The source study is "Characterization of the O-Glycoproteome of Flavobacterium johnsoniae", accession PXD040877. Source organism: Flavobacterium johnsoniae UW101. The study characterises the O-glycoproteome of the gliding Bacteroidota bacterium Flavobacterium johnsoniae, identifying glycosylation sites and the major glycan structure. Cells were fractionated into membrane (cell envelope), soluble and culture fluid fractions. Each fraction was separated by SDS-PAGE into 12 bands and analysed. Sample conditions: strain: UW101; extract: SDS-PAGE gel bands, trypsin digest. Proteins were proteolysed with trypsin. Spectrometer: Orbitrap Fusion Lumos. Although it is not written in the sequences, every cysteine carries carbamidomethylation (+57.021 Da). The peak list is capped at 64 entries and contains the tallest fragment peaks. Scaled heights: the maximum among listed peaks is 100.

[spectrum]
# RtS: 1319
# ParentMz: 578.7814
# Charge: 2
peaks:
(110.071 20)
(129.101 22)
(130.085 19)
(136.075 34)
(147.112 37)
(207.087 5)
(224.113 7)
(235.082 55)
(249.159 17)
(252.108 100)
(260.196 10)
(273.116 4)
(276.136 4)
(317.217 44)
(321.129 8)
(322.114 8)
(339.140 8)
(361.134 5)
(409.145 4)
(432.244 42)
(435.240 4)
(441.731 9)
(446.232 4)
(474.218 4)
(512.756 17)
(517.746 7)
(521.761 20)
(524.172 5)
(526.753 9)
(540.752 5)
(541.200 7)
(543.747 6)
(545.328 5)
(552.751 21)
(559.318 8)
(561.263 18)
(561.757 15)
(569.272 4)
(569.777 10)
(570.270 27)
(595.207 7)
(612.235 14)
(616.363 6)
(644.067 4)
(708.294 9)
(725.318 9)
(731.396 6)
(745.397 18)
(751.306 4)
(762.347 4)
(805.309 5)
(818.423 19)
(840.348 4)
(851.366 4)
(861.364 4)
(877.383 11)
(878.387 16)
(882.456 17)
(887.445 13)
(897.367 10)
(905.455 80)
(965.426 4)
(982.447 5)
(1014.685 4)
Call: NHSSDALN(deam)GIK, 99%
Mods: deamidation on N8 | Share of listed intensity explained: 70% | Backbone bonds with an ion: 10 of 10 | Protein's organism: Flavobacterium johnsoniae | Neutral mass: 1155.548 Da
Labelled peaks: 147.11 is y1, 260.20 is y2, 317.22 is y3, 432.24 is y4, 545.33 is y5, 616.36 is y6, 731.40 is y7, 818.42 is y8, 905.46 is y9, 521.76 is y10++, 252.11 is b2, 339.14 is b3, 541.20 is b5, 612.24 is b6, 725.32 is b7, 840.35 is b8, 897.37 is b9, 129.10 is y1-H2O, 130.09 is y1-NH3, 887.45 is y9-H2O, 512.76 is y10-H2O++, 235.08 is b2-NH3, 321.13 is b3-H2O, 322.11 is b3-NH3, 409.15 is b4-NH3, 524.17 is b5-NH3, 595.21 is b6-NH3, 708.29 is b7-NH3, 224.11 is a2, 569.78 is precursor-H2O++, 570.27 is precursor-NH3++, 361.13 is int(SSDA), 110.07 is H immonium